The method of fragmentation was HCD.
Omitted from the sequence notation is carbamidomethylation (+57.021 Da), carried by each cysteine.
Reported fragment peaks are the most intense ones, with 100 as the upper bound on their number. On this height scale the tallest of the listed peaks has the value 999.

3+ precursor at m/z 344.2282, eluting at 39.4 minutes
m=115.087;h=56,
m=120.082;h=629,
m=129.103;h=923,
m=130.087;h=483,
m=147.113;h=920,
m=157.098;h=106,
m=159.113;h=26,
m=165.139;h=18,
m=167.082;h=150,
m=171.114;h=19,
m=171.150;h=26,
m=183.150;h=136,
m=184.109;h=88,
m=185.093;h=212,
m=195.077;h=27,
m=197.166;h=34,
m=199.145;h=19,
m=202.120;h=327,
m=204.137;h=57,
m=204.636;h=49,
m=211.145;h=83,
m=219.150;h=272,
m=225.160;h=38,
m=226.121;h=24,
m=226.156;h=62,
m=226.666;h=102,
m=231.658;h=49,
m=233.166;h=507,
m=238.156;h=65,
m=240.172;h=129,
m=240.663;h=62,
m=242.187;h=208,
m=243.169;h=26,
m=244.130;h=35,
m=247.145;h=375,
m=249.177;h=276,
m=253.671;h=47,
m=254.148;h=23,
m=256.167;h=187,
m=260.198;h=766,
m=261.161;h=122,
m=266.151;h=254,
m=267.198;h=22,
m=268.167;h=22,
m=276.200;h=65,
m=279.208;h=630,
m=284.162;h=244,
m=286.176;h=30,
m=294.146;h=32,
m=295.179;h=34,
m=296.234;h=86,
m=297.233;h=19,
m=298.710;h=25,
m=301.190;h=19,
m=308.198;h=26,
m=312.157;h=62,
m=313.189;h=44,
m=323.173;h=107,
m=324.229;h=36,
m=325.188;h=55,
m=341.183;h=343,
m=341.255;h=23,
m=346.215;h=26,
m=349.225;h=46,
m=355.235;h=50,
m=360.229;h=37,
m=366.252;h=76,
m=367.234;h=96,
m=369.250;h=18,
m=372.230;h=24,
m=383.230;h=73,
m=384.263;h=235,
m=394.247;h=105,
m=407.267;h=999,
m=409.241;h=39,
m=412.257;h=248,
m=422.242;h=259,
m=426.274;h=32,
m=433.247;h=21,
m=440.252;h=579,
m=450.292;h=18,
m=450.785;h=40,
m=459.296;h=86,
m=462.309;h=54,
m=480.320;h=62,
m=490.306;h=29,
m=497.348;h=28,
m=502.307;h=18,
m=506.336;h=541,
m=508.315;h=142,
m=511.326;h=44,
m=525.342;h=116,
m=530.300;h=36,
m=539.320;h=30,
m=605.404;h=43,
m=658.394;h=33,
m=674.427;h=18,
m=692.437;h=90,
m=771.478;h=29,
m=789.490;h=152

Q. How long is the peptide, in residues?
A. 9 amino acid residues.

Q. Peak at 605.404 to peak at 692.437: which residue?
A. Delta = 87.033; match: serine (S) (residue mass 87.032).

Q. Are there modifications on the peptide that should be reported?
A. None.

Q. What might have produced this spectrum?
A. IKPSVVFLK
Confidence in the match: confident, 99%

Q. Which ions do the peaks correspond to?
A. y3+ = 407.267; y1-H2O+ = 129.103; y1+ = 147.113; y2+ = 260.198; imm F = 120.082; y4+ = 506.336; y1-NH3+ = 130.087; int PSV-H2O = 266.151; int KPSV = 412.257; int PSV = 284.162; b2+ = 242.187; y7+ = 789.490; b5-NH3+ = 508.315; b5+ = 525.342; y6+ = 692.437; y8++ = 459.296; int PSVV = 383.230; y3++ = 204.137; b4-H2O++ = 204.636; y4++ = 253.671; int KPS = 313.189; y5+ = 605.404; y8-NH3++ = 450.785; b2-NH3+ = 225.160; int VFL = 360.229; int PSVVF = 530.300; int KPS-H2O = 295.179; b4+ = 426.274; int SVV = 286.176; b7+ = 771.478; a5+ = 497.348; y2-NH3+ = 243.169; int VVF = 346.215; int SVV-H2O = 268.167; int SVVF = 433.247; y8-H2O++ = 450.292; y6-H2O+ = 674.427